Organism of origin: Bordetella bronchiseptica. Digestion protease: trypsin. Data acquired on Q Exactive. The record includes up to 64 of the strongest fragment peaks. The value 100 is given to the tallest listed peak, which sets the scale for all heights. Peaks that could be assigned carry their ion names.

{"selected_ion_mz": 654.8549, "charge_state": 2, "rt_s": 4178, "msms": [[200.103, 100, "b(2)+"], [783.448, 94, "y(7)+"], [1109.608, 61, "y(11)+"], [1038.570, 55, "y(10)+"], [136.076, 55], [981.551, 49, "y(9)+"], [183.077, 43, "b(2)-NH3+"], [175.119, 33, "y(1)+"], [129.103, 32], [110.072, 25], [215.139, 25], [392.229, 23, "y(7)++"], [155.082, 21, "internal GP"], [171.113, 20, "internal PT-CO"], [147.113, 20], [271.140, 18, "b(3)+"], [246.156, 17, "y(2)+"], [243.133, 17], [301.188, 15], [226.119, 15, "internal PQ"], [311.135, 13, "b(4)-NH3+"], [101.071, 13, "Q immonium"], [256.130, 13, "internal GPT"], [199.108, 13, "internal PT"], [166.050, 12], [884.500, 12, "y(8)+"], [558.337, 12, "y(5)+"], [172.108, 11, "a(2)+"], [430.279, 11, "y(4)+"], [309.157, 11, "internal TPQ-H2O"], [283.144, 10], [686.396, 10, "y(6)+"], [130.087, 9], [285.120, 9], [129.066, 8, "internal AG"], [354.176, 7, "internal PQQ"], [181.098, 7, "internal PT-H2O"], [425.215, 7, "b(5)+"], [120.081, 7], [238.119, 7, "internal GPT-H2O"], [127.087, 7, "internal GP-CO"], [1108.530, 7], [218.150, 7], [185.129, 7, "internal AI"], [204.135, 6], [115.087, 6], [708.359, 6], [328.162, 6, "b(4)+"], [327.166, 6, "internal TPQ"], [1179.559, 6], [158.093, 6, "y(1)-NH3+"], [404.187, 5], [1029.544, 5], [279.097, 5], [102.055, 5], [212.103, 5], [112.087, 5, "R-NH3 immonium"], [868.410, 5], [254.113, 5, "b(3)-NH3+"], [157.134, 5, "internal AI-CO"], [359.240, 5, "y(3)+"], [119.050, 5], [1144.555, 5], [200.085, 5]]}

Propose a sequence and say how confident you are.
AQAGPTPQQAIAR
Estimated probability: 99%

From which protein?
DNA ligase (ligA, Q7WCJ7), residues 2 to 14.

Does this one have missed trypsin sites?
No missed sites.